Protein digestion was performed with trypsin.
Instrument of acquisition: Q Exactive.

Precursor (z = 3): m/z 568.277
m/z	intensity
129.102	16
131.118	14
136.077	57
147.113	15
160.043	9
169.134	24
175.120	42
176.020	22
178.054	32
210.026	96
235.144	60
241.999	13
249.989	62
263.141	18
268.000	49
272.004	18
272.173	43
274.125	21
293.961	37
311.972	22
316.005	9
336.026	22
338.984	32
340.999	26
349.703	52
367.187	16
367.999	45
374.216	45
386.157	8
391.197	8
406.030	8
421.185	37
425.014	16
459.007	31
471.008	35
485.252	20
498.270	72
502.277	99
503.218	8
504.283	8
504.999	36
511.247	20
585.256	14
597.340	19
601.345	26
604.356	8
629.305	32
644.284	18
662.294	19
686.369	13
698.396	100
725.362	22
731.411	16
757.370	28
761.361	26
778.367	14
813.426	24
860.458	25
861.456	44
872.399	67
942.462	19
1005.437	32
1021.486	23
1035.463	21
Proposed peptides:
  GPHEPGSVEDPVQGAAR | almost certain
Modified residues: none; Elemental formula: C71H111N23O26; Monoisotopic mass: 1701.8071 Da; Matched intensity: 34%; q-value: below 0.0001; Observed mass: 1701.809 Da
Annotation:
- 698.396: y7
- 502.277: y5
- 872.399: b9-H2O
- 349.703: y7 2+
- 374.216: y4
- 175.120: y1
- 421.185: b4
- 1005.437: b10
- 761.361: b8
- 601.345: y6
- 813.426: y8
- 485.252: y5-NH3
- 942.462: y9
- 662.294: b7
- 644.284: b7-H2O
- 585.256: int. PGSVED
- 503.218: b10 2+